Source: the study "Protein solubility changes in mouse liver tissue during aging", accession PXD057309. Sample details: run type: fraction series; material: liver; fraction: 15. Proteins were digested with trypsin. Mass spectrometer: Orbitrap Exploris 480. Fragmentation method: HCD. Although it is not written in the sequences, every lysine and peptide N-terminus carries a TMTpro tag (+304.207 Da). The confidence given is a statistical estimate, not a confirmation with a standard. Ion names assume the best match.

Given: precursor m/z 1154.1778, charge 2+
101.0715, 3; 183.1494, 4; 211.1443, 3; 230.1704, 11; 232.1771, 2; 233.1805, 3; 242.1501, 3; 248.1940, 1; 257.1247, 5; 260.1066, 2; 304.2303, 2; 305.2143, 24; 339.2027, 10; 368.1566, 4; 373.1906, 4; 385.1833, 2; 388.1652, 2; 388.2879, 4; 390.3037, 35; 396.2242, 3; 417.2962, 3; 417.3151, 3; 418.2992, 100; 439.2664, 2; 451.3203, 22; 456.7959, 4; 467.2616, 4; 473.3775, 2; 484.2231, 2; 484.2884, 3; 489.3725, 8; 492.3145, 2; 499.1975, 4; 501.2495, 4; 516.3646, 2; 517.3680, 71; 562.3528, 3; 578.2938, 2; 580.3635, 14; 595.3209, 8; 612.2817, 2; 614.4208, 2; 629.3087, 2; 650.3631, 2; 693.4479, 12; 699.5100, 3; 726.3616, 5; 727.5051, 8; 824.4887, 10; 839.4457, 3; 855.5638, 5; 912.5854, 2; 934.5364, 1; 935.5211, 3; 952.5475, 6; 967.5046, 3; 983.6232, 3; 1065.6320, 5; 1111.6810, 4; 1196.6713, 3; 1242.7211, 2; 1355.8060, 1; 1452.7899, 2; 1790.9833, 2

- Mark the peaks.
    101.0715 imm Q
  183.1494 internal PL-CO
  211.1443 internal PL
  242.1501 internal LQ
  257.1247 internal QGA
  260.1066 internal QM
  305.2143 intact tag
  339.2027 internal PLQ
  373.1906 internal QML
  385.1833 internal QGAQ
  388.1652 internal GAQM
  390.3037 a1
  396.2242 internal PLQG
  418.2992 b1
  451.3203 y1
  467.2616 internal PLQGA
  489.3725 a2
  501.2495 internal QMLQ
  517.3680 b2
  562.3528 y2-H2O
  580.3635 y2
  595.3209 internal PLQGAQ
  614.4208 b3
  693.4479 y3
  699.5100 a4
  727.5051 b4
  824.4887 y4
  855.5638 b5
  912.5854 b6
  934.5364 y5-H2O
  935.5211 y5-NH3
  952.5475 y5
  983.6232 b7
  1065.6320 y6
  1111.6810 b8
  1196.6713 y7
  1242.7211 b9
  1355.8060 b10
  1452.7899 y10
  1790.9833 y13

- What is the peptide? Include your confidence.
  IVPLQGAQMLQMLEK
P(correct): 99%

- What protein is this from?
  Glycine N-acyltransferase (Glyat, Q91XE0), residues 2 to 16.